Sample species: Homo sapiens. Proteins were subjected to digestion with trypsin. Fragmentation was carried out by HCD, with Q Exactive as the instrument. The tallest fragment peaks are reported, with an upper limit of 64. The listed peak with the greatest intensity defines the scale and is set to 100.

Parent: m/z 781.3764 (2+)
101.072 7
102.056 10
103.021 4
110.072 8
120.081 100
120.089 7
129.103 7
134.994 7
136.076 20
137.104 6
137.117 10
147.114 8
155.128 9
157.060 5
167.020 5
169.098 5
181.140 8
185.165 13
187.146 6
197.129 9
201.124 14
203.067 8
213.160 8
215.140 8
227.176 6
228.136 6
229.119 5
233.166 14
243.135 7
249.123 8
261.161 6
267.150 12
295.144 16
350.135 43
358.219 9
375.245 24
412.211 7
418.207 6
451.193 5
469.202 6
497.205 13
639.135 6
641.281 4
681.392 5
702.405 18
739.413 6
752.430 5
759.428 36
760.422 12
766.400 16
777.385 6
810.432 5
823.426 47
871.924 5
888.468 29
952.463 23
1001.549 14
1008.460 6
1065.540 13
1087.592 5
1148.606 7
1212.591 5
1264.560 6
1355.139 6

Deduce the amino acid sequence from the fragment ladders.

With a charge of 2+, the precursor at m/z 781.3764 amounts to 1560.738 Da as a neutral molecule.

y ions: C-terminus first, starting mass water plus a proton (19.018):
y1 181.140: +162.122 = R(+6.02)
y3 375.245: +194.105 = perhaps P + P
y? 766.400: +391.155 = a gap, left open
y? 823.426: +57.026 = G
y? 952.463: +129.037 = E
y? 1065.540: +113.077 = L/I
Step from the last y ion to MH+: 496.21 = a gap, left open

b series, read from the N-terminus, beginning at a proton (1.007):
b2 203.067: +202.060 = a gap consistent with A + M, or C + V, or D + S
b3 350.135: +147.068 = F
b4 497.205: +147.070 = F

These singly charged ions give only part of the sequence: {202.060}FFLEG{391.155}{194.105}R(+6). Read L as L or I.

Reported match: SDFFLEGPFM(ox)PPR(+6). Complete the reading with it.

202.060: SD, 202.059 by calculation
391.155: PFM(ox), 391.157 by calculation
194.105: PP, 194.106 by calculation
The peptide's calculated mass is 1560.738 Da.

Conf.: confident, 99%
Peak identities: 120.081 = imm F, 823.426 = y(7), 350.135 = b(3), 759.428 = y(7)-CH4SO, 888.468 = y(8)-CH4SO, 375.245 = y(3), 952.463 = y(8), 702.405 = y(6)-CH4SO, 295.144 = int FF, 766.400 = y(6), 1001.549 = y(9)-CH4SO, 497.205 = b(4), 1065.540 = y(9), 267.150 = int FF-CO, 102.056 = imm E, 358.219 = y(3)-NH3, 203.067 = b(2), 181.140 = y(1), 215.140 = int LE-CO, 243.135 = int LE, 412.211 = y(7)^2+, 261.161 = y(2)-NH3